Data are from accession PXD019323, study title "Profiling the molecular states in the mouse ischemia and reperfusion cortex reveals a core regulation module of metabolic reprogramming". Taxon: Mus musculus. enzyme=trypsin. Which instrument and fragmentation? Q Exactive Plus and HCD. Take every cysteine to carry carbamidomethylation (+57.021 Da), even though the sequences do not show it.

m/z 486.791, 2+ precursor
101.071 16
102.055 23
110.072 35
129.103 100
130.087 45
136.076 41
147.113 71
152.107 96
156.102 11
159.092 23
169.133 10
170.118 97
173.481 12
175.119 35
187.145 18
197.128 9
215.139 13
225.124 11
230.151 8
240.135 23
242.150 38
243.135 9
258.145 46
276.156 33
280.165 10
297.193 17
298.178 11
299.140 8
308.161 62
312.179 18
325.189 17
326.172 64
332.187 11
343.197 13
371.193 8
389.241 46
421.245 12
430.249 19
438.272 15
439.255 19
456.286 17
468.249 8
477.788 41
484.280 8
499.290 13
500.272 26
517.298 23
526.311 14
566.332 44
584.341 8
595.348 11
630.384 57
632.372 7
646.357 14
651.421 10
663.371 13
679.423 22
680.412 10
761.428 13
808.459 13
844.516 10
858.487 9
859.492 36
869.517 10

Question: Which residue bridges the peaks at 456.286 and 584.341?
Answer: The two peaks differ by 128.055; this matches glutamine (Q), residue mass 128.059.

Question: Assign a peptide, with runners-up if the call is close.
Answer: QK(hib)LQLEK (0.90)

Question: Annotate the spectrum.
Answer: a1 at 101.07 | imm. E at 102.06 | y1-H2O at 129.10 | y1-NH3 at 130.09 | y1 at 147.11 | int. LE-CO at 215.14 | int. LE-H2O at 225.12 | int. LQ at 242.15 | int. LE at 243.14 | y2-H2O at 258.15 | y2 at 276.16 | b2-H2O at 325.19 | b2-NH3 at 326.17 | b2 at 343.20 | int. QLE at 371.19 | y3 at 389.24 | b3-H2O at 438.27 | b3-NH3 at 439.26 | b3 at 456.29 | precursor-H2O++ at 477.79 | int. LQLE at 484.28 | y4-H2O at 499.29 | y4-NH3 at 500.27 | y4 at 517.30 | b4-H2O at 566.33 | b4 at 584.34 | y5 at 630.38 | b6-H2O at 808.46 | y6 at 844.52

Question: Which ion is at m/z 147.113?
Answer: The identity of the m/z 147.113 peak is y1: the last residue (K), charge 1+.

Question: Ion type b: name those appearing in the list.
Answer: b2, b3 and b4.

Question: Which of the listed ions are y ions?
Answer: y1, y2, y3, y4, y5 and y6.